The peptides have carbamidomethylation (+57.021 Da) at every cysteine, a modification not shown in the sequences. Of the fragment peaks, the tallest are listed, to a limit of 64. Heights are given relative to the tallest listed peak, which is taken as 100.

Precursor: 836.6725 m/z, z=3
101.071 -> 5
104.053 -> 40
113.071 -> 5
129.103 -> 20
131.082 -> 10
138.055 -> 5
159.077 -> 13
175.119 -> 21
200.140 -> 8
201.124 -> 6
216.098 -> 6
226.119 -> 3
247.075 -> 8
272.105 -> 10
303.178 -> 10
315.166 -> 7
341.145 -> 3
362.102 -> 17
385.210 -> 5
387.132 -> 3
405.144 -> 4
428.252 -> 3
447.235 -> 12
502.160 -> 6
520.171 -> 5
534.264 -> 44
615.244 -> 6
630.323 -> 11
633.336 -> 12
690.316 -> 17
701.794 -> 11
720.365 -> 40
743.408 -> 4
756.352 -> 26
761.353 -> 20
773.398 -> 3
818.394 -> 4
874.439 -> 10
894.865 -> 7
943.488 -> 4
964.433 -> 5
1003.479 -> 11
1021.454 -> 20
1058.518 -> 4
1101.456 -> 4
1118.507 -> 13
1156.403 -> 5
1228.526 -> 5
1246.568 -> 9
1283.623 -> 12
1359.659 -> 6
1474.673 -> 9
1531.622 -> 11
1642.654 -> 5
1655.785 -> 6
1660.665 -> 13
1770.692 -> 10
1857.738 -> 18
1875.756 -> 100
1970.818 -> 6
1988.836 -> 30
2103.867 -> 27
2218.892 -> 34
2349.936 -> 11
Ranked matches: none found
Observed mass: 2506.996 Da

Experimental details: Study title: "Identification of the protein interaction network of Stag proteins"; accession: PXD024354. The material is from Homo sapiens. Conditions of this sample: strain: HCT116 RAD21-mAID-mClover OsTIR1; material: chromatin-bound protein immunoprecipitate. Proteolytic enzyme: trypsin. Tandem mass spectra were obtained on Q Exactive. Fragments with a clear isotope pattern were recalculated as singly charged ions.